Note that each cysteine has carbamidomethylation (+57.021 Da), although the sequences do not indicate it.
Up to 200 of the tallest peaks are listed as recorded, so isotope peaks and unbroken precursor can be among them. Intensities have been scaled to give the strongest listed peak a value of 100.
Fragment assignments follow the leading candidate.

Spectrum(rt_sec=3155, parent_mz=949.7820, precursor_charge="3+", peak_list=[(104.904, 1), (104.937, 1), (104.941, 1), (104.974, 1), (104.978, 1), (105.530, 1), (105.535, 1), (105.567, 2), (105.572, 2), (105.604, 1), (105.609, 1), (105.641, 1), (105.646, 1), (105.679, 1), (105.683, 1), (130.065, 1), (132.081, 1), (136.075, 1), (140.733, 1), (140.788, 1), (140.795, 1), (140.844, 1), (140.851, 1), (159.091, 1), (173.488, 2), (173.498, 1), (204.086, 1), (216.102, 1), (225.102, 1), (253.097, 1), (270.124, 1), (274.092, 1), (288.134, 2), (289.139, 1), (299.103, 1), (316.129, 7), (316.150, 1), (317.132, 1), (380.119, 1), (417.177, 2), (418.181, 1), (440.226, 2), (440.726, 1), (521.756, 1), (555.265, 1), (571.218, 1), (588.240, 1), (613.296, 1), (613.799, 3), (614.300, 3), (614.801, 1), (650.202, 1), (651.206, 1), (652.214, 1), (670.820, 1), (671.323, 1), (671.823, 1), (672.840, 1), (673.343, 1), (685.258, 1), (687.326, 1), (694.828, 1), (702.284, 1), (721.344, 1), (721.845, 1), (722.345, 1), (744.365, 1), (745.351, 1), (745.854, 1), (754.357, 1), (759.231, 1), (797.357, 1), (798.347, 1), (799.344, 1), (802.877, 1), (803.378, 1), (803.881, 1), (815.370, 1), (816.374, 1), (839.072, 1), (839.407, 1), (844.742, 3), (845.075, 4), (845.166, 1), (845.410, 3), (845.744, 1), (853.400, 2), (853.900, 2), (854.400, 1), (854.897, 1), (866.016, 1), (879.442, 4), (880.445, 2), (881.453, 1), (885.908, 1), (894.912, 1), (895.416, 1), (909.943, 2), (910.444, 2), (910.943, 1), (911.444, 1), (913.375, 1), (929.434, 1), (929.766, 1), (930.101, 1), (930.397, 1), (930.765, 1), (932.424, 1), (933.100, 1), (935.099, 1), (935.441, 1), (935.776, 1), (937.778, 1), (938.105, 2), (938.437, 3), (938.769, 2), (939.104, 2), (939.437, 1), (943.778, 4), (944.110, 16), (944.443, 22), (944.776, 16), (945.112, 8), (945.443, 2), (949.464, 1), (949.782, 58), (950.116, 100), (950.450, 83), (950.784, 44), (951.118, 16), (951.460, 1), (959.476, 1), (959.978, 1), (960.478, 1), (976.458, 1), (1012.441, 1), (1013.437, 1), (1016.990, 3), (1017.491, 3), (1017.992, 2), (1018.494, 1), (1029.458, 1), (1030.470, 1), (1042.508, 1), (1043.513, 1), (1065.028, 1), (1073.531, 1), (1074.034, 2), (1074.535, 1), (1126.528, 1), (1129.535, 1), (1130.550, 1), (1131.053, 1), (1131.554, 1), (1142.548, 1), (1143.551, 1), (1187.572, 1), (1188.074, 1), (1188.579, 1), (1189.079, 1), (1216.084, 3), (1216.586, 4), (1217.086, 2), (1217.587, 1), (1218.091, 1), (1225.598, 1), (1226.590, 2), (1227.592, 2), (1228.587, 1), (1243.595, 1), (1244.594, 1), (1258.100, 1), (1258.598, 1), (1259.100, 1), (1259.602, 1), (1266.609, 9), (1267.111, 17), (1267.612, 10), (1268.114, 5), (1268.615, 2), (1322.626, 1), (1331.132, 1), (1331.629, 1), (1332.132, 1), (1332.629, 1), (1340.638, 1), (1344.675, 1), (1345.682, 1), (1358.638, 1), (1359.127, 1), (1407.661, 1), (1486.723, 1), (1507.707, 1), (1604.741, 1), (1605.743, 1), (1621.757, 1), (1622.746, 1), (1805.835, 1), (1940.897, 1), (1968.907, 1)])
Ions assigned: y4 555.27 | y7 879.44 | y7 2+ 440.23 | y8 1042.51 | y8 2+ 521.76 | y9 1129.54 | y10 1226.59 | y10 2+ 613.80 | y11 1340.64 | y11 2+ 670.82 | y12 2+ 721.34 | y13 1604.74 | y13 2+ 802.88 | y14 2+ 853.40 | y15 2+ 909.94 | y16 2+ 959.48 | y17 2+ 1016.99 | y18 2+ 1073.53 | y19 2+ 1130.55 | y20 2+ 1187.57 | y21 2+ 1216.08 | y22 2+ 1266.61 | y22 3+ 844.74 | y23 2+ 1331.13 | b2 316.13 | b3 417.18 | b5 588.24 | b6 702.28 | b7 815.37 | b8 930.40 | b9 1029.46 | b10 1142.55 | b11 1243.60 | b13 1507.71 | b14 1621.76 | b16 1805.84 | b17 1968.91 | y11-H2O 1322.63 | y18-NH3 2+ 1065.03 | y22-NH3 2+ 1258.10 | b5-NH3 571.22 | b6-NH3 685.26 | b7-H2O 797.36 | b7-NH3 798.35 | b8-NH3 913.38 | b9-NH3 1012.44 | a2 288.13 | a17 1940.90 | precursor-H2O 3+ 943.78 | precursor-NH3 3+ 944.11 | precursor 3+ 949.78 | imm(Y) 136.08 | imm(W) 159.09 | a2 isotope 289.14 | b2 isotope 317.13 | b3 isotope 418.18 | y7 2+ isotope 440.73 | y10 2+ isotope 614.30 | y10 2+ 2nd isotope 614.80 | y11 2+ isotope 671.32 | y11 2+ 2nd isotope 671.82 | y12 2+ isotope 721.85 | y12 2+ 2nd isotope 722.35 | b7-NH3 isotope 799.34 | y13 2+ isotope 803.38 | y13 2+ 2nd isotope 803.88 | b7 isotope 816.37 | y22 3+ isotope 845.08 | y22 3+ 2nd isotope 845.41 | y22 3+ 3rd isotope 845.74 | y14 2+ isotope 853.90 | y14 2+ 2nd isotope 854.40 | y14 2+ 3rd isotope 854.90 | y7 isotope 880.45 | y7 2nd isotope 881.45 | y15 2+ isotope 910.44 | y15 2+ 2nd isotope 910.94 | y15 2+ 3rd isotope 911.44 | precursor-NH3 3+ isotope 944.44 | precursor-NH3 3+ 2nd isotope 944.78 | precursor-NH3 3+ 3rd isotope 945.11 | precursor 3+ isotope 950.12 | precursor 3+ 2nd isotope 950.45 | precursor 3+ 3rd isotope 950.78 | y16 2+ isotope 959.98 | y16 2+ 2nd isotope 960.48 | b9-NH3 isotope 1013.44 | y17 2+ isotope 1017.49 | y17 2+ 2nd isotope 1017.99 | y17 2+ 3rd isotope 1018.49 | b9 isotope 1030.47 | y8 isotope 1043.51 | y18 2+ isotope 1074.03 | y18 2+ 2nd isotope 1074.54 | y19 2+ isotope 1131.05 | y19 2+ 2nd isotope 1131.55 | b10 isotope 1143.55 | y20 2+ isotope 1188.07 | y20 2+ 2nd isotope 1188.58 | y20 2+ 3rd isotope 1189.08 | y21 2+ isotope 1216.59 | y21 2+ 2nd isotope 1217.09 | y21 2+ 3rd isotope 1217.59 | y10 isotope 1227.59 | y10 2nd isotope 1228.59 | b11 isotope 1244.59 | y22-NH3 2+ isotope 1258.60 | y22-NH3 2+ 2nd isotope 1259.10 | y22-NH3 2+ 3rd isotope 1259.60 | y22 2+ isotope 1267.11 | y22 2+ 2nd isotope 1267.61 | y22 2+ 3rd isotope 1268.11 | y23 2+ isotope 1331.63 | y23 2+ 2nd isotope 1332.13 | y23 2+ 3rd isotope 1332.63 | y13 isotope 1605.74 | b14 isotope 1622.75
Ranked matches:
  WETGNNLDVLTYTNPSYPNLDHQR (0.99)
Intensity explained: 88%
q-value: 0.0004
Observed mass: 2846.324 Da

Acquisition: Enzyme: trypsin. Fragmentation was carried out by HCD, with Orbitrap Fusion as the instrument.